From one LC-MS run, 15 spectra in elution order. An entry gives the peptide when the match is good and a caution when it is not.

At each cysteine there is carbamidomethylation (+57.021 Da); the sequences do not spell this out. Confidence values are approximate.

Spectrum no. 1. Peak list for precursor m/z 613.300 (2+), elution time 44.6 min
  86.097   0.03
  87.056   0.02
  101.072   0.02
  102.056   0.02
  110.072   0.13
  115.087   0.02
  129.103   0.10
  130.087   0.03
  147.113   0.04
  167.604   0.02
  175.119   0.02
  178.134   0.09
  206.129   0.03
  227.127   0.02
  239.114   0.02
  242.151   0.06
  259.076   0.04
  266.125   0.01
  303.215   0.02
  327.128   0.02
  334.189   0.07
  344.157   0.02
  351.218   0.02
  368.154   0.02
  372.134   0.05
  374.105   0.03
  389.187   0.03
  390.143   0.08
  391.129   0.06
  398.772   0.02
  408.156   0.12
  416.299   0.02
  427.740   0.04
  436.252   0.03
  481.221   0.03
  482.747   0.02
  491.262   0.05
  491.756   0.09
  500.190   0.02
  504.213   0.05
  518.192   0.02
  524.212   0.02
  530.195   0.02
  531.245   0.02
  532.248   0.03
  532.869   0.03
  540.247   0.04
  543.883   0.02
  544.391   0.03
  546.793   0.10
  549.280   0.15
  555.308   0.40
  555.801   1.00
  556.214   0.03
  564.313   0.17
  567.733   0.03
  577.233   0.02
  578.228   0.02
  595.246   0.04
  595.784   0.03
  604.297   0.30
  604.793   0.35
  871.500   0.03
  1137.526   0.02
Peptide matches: no confident match

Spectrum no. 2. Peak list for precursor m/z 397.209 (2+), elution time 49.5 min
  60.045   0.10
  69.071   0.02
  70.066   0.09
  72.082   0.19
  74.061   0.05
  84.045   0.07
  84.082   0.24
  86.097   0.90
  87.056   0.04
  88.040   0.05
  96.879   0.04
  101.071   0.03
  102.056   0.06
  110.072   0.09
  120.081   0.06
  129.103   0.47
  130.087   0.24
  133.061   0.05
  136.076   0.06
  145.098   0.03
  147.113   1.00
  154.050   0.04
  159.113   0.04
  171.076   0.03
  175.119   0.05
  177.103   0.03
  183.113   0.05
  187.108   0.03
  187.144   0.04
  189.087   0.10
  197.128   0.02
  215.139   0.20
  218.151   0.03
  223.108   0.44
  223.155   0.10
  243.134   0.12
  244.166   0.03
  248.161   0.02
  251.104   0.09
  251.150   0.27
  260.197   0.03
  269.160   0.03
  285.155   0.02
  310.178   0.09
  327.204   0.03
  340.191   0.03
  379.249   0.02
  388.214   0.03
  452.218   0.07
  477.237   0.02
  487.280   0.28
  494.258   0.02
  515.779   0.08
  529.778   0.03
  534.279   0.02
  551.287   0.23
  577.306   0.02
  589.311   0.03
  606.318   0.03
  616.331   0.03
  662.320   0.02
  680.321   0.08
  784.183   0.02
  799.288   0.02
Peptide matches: {"IEVSM[Oxidation]AK": "85%", "none of these": "15%"}
Modified residues: oxidation on M5
Theoretical neutral mass: 792.4051 Da
Source protein: Multiple RNA-binding domain-containing protein 1 (MRD1, Q06106)
Residues whose order the peaks leave open: I1-E2, S4-M5
Ion assignments: 147.113 = y1; 86.097 = imm(L/I); 129.103 = y1-H2O; 84.082 = imm(K-NH3); 130.087 = y1-NH3; 551.287 = y5; 215.139 = a2; 72.082 = imm(V); 243.134 = b2; 60.045 = imm(S); 84.045 = imm(E-H2O); 452.218 = y4; 102.056 = imm(E); 159.113 = int. VS-CO; 616.331 = y6-CH4SO; 218.151 = y2; 187.108 = int. VS; 662.320 = y6-H2O

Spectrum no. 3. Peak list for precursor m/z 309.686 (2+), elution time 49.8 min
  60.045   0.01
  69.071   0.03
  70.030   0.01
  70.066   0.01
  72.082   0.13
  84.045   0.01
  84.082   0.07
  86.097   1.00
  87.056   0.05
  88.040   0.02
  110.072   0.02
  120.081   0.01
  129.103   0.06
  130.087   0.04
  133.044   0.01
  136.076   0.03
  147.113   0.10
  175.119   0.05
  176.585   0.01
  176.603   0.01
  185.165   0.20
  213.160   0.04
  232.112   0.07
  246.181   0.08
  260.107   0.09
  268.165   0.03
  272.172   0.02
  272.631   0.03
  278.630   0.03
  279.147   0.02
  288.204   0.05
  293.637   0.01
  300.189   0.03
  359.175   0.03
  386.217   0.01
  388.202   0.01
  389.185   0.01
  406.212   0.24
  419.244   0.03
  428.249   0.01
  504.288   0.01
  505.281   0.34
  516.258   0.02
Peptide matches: no reliable match

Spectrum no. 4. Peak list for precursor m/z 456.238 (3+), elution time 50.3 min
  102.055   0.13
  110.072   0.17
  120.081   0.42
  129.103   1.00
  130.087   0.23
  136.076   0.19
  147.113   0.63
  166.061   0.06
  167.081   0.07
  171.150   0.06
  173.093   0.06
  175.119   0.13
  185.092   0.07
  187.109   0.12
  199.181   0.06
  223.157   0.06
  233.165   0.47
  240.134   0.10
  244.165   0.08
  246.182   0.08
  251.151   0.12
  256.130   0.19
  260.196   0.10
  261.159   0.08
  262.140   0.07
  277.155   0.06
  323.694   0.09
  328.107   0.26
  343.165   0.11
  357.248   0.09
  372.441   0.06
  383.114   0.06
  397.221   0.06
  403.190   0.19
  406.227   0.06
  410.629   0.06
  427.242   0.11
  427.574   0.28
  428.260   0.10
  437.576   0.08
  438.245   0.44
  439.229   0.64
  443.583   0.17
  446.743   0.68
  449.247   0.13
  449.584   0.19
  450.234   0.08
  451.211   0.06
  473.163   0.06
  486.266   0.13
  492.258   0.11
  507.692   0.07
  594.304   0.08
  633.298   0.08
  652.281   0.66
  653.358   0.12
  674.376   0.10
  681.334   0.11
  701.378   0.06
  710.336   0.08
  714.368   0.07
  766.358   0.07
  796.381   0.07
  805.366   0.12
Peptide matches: not identified

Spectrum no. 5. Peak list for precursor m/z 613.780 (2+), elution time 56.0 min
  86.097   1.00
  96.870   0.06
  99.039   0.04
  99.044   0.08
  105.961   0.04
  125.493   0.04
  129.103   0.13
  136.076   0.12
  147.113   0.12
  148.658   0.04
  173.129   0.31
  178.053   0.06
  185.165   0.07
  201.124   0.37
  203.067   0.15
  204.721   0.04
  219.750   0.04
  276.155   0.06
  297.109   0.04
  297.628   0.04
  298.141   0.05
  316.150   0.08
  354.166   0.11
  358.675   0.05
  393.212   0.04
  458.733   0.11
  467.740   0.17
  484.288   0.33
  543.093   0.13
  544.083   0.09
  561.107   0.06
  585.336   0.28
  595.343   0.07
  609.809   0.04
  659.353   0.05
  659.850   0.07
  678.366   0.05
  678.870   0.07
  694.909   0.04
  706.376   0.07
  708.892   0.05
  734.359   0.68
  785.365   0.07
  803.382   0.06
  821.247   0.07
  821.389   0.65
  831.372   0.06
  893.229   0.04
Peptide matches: unknown

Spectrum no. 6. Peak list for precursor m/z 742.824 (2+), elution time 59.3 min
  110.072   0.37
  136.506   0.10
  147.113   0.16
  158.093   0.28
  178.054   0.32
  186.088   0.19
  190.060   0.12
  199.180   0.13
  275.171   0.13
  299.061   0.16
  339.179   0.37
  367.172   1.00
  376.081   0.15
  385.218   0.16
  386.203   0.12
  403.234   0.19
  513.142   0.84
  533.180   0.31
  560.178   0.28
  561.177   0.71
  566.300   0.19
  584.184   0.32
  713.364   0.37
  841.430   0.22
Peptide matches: unassigned

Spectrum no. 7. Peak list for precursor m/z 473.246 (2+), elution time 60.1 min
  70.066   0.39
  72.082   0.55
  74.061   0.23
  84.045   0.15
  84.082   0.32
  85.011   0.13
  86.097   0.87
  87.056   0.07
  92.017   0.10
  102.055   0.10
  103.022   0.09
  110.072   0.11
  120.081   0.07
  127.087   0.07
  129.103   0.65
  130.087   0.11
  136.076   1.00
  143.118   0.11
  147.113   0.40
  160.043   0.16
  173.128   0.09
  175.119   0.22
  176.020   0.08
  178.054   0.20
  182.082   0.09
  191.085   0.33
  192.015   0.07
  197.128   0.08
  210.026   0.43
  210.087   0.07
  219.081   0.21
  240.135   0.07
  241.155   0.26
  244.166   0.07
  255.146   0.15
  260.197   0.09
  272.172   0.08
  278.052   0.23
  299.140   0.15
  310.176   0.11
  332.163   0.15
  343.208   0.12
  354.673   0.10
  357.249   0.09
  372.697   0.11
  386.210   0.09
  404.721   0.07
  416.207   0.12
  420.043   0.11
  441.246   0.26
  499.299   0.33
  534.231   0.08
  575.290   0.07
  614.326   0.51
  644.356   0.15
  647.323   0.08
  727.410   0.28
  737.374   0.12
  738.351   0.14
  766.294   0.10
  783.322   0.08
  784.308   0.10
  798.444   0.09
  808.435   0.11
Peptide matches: {"M[Oxidation]ATPREPK": "55%", "none of these": "45%"}
Ion assignments: 129.103 = y1-H2O; 147.113 = y1; 70.066 = imm(P); 191.085 = a2; 84.082 = imm(K-NH3); 727.410 = y6; 441.246 = precursor-CH4SO++; 74.061 = imm(T); 219.081 = b2; 84.045 = imm(E-H2O); 130.087 = y1-NH3; 102.055 = imm(E); 798.444 = y7; 244.166 = y2

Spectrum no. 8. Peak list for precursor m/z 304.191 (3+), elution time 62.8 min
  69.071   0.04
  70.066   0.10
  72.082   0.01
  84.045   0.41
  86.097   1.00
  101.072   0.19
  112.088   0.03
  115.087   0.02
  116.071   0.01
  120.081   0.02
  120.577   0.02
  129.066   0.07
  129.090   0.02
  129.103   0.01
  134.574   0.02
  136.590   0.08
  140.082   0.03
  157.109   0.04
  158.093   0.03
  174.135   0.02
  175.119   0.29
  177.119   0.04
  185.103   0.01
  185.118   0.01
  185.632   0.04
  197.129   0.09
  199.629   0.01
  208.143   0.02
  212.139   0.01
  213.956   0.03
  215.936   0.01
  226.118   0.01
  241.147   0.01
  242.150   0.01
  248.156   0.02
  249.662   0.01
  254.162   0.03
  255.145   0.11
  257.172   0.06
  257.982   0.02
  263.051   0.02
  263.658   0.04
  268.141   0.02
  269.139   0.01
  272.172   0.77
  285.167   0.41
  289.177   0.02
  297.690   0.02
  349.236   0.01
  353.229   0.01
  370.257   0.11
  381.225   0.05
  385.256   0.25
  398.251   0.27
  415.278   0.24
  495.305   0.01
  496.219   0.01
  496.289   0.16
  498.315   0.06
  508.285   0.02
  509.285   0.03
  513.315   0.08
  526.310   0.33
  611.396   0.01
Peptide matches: {"RQLQIPR": "99%"}
Modified residues: none
Theoretical neutral mass: 909.5508 Da
Source protein: Deadenylation-dependent mRNA-decapping factor PAT1 (PAT1, P25644)
Residues whose order the peaks leave open: R1-Q2
Ion assignments: 86.097 = imm(L/I); 272.172 = y2; 285.167 = b2; 84.045 = imm(Q-NH3); 526.310 = b4; 175.119 = y1; 398.251 = b3; 385.256 = y3; 101.072 = imm(Q); 496.289 = y4-NH3; 370.257 = a3; 255.145 = y2-NH3; 70.066 = imm(P); 513.315 = y4; 136.590 = y2++; 257.172 = a2; 498.315 = a4; 381.225 = b3-NH3; 157.109 = y1-H2O; 263.658 = b4++; 112.088 = imm(R-NH3); 254.162 = y2-H2O; 158.093 = y1-NH3; 509.285 = b4-NH3; 134.574 = b2-NH3++; 268.141 = b2-NH3; 495.305 = y4-H2O; 199.629 = b3++; 242.150 = int. QL

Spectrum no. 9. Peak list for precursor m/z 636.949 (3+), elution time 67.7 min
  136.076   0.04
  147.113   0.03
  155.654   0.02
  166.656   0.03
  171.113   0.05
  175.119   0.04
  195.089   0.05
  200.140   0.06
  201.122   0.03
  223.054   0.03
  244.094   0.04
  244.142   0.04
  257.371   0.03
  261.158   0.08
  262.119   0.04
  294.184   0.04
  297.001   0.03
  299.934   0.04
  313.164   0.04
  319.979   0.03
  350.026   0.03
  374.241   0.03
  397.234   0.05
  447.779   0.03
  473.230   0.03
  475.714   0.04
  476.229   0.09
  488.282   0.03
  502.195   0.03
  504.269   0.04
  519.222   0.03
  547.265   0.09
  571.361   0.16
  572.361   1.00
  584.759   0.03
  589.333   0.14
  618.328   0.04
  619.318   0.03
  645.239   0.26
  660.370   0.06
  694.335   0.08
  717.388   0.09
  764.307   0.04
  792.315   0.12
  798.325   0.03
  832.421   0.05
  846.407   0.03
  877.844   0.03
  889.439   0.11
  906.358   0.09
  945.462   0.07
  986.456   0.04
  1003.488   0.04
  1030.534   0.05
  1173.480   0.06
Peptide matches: none found

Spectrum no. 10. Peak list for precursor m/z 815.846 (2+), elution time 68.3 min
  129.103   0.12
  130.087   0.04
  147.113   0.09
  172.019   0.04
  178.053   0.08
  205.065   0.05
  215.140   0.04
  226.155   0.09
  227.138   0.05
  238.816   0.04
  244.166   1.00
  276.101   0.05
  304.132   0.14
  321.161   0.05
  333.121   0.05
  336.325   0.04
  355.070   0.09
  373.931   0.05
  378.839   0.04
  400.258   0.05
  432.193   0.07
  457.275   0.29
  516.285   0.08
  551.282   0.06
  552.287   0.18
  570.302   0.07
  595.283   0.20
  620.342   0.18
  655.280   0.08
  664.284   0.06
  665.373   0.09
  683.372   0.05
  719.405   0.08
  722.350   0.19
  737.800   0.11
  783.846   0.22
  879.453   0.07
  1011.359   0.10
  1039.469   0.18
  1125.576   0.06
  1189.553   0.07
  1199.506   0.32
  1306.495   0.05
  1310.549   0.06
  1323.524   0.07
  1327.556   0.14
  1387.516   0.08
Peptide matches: {"VGM[Oxidation]QCCCVYGGVPK": "99%"}
Modified residues: oxidation on M3
Theoretical neutral mass: 1629.6772 Da
Source protein: ATP-dependent RNA helicase DBP3 (DBP3, P20447)
Residues whose order the peaks leave open: V1-G2, G11-V12
Ion assignments: 244.166 = y2; 1199.506 = y10; 457.275 = y5; 783.846 = precursor-CH4SO++; 620.342 = y6; 1039.469 = y9; 304.132 = b3; 1327.556 = y11; 129.103 = a2; 737.800 = y12++; 1011.359 = b8; 147.113 = y1; 226.155 = y2-H2O; 1387.516 = b12; 719.405 = y7; 432.193 = b4; 879.453 = y8; 1323.524 = b12-CH4SO; 1310.549 = y11-NH3; 664.284 = y11++; 400.258 = y4; 205.065 = int. GM[Oxidation]; 333.121 = int. GM[Oxidation]Q; 276.101 = int. M[Oxidation]Q; 227.138 = y2-NH3; 130.087 = y1-NH3

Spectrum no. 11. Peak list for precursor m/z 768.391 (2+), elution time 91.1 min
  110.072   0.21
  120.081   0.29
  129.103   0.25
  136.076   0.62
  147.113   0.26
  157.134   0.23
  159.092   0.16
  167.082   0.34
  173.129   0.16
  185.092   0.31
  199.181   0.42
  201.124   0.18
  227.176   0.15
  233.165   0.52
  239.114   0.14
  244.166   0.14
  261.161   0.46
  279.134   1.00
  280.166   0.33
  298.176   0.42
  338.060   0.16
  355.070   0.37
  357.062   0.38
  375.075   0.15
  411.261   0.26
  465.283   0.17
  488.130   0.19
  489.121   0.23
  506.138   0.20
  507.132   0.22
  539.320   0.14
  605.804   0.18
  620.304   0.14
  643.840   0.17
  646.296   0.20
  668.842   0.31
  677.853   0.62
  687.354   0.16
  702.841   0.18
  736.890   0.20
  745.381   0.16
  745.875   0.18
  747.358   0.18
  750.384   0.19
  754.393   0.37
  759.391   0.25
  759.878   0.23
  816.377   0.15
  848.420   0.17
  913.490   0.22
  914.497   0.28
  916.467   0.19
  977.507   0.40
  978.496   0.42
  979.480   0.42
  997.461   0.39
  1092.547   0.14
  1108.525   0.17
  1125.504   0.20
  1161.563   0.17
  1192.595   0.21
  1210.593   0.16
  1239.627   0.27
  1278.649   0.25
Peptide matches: unidentified

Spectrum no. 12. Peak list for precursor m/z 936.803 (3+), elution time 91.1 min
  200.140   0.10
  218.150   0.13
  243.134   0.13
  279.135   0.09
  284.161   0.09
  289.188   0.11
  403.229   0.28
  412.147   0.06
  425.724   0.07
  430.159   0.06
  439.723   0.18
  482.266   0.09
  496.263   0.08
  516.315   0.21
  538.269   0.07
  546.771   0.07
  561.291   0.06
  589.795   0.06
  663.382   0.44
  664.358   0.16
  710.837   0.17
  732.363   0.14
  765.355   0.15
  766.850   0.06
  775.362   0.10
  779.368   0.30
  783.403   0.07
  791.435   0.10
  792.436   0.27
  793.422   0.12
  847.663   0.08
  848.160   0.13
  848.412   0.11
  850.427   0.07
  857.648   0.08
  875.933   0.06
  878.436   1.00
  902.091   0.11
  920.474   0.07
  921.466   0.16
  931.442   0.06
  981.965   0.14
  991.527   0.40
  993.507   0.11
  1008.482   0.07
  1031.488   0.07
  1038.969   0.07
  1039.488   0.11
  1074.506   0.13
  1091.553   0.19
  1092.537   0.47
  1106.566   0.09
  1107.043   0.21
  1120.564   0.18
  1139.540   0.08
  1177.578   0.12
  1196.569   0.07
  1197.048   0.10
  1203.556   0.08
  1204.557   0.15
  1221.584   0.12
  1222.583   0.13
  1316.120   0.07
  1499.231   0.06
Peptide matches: no peptide assigned

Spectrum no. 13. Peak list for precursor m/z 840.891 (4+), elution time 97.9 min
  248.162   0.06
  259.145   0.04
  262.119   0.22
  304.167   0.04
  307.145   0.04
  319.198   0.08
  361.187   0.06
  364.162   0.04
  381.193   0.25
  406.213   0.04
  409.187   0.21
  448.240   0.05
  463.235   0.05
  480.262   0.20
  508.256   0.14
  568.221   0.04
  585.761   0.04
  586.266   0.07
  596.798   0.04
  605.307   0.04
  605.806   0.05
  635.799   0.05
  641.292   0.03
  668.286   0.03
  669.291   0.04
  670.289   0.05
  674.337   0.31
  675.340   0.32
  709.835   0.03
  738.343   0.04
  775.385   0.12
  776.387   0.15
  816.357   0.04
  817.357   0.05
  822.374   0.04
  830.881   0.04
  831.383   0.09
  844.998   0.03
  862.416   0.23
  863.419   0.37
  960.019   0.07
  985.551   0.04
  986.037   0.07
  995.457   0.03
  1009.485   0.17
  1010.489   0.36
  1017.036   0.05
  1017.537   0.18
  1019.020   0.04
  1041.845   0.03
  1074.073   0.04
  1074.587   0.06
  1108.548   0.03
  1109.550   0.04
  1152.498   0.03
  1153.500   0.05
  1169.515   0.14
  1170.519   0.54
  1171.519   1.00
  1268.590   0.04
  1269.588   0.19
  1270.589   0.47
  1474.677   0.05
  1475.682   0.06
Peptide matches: none found

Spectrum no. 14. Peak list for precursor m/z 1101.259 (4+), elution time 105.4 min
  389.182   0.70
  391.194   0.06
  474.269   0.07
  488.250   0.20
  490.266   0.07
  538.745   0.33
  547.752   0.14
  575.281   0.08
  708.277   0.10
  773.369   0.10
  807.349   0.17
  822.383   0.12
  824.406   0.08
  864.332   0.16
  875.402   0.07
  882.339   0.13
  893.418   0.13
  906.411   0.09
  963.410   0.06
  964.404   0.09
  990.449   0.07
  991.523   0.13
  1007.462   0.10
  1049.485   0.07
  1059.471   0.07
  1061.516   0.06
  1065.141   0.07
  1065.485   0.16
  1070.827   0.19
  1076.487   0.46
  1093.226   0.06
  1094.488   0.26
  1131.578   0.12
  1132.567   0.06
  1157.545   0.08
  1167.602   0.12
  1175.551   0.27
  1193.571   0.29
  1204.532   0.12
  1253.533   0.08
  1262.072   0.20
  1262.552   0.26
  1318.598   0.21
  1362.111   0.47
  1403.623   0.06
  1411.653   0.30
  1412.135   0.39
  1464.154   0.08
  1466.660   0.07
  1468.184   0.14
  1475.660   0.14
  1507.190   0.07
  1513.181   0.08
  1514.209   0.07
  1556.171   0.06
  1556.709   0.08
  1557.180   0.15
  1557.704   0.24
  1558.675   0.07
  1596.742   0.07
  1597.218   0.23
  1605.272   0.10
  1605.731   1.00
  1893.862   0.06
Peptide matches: unassigned

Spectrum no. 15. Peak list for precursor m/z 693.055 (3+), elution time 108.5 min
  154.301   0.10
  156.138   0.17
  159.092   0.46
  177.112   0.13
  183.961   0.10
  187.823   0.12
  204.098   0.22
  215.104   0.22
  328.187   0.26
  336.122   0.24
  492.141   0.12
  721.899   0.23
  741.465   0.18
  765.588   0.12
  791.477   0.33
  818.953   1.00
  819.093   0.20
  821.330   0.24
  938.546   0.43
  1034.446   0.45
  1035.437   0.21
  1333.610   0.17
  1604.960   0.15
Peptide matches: {"VDLIPPHVLEQWLNYLK": "85%", "none of these": "15%"}
Modified residues: none
Theoretical neutral mass: 2076.1408 Da
Source protein: Nuclear GTP-binding protein NUG1 (NUG1, P40010)
Residues whose order the peaks leave open: V1-D2, H7-K17
Ion assignments: 818.953 = y13++; 159.092 = imm(W); 328.187 = b3; 721.899 = y11++; 215.104 = b2

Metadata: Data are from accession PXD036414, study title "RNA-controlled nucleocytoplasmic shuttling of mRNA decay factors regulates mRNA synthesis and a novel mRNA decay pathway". The sample was prepared from Saccharomyces cerevisiae. FLAG-tagged Xrn1 interactome affinity purified from yeast, separated by SDS-PAGE, in-gel trypsin digestion, LC-MS/MS on Q Exactive. Recorded for this sample: treatment: anti-FLAG pull-down (bait Xrn1-FLAG); extract: SDS-PAGE in-gel tryptic digest. The proteins underwent trypsin digestion. The instrument in this experiment was Q Exactive; ions were fragmented by HCD.